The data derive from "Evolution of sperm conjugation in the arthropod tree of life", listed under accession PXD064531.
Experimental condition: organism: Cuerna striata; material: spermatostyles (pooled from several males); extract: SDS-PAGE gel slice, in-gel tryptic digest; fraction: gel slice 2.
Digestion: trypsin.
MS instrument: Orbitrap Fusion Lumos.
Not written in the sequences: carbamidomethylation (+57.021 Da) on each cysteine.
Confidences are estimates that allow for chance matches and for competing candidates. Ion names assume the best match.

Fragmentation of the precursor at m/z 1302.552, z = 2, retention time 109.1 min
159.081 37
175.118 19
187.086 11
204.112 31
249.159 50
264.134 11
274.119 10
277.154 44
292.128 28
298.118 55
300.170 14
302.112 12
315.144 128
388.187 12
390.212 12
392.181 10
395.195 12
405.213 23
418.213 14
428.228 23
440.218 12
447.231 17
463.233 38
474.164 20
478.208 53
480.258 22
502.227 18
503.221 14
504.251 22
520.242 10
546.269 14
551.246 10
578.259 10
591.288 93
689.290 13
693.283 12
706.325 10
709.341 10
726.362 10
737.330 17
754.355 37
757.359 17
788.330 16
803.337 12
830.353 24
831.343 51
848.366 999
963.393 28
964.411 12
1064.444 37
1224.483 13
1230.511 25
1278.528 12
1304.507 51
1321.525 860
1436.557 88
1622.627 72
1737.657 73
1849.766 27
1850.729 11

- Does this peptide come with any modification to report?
  No, there is none to report.

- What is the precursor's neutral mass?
  The m/z less the proton mass (1.00728), all multiplied by 2, is 2603.089 Da.

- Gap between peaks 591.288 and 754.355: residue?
  Gap 163.067: tyrosine (Y), residue mass 163.063.

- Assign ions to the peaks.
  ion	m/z
y1 +R	175.118
y3 +SQ	390.212
y4 +G	447.231
y5 +G	504.251
y8 +PCS	848.366
y9 +D	963.393
y10 +T	1064.444
y11 +C	1224.483
y12 +P	1321.525
y13 +D	1436.557
y14 +W	1622.627
y15 +D	1737.657
y16 +L	1850.729
b2 +YL	277.154
b3 +W	463.233
b4 +Q	591.288
b5 +Y	754.355
y8-H2O	830.353
y8-NH3	831.343
y12-NH3	1304.507
b5-NH3	737.330
a2	249.159
a5	726.362
internal QY-CO	264.134
internal DW-CO	274.119
internal QY	292.128
internal LW	300.170
internal DW	302.112
internal WQ	315.144
internal YLD	392.181
internal QYL	405.213
internal LWQ	428.228
internal DPCT	474.164
internal WQY	478.208
internal QYLD	520.242
internal YLDW	578.259

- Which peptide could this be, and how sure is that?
  YLWQYLDWDPCTDPCSGGSQR [near certain, 99%]

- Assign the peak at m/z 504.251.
  You are looking at y5 at m/z 504.251, which corresponds to the last 5 residues (GGSQR), charge 1+.

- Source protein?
  Peptidase M12B domain-containing protein (g.35356, A0A1B6GBD3, Cuerna arida), residues 1251 to 1271 (shared; other genes: 1).

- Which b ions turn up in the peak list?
  b2, b3, b4 and b5.

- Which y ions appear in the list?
  y1, y3, y4, y5, y8, y9, y10, y11, y12, y13, y14, y15 and y16.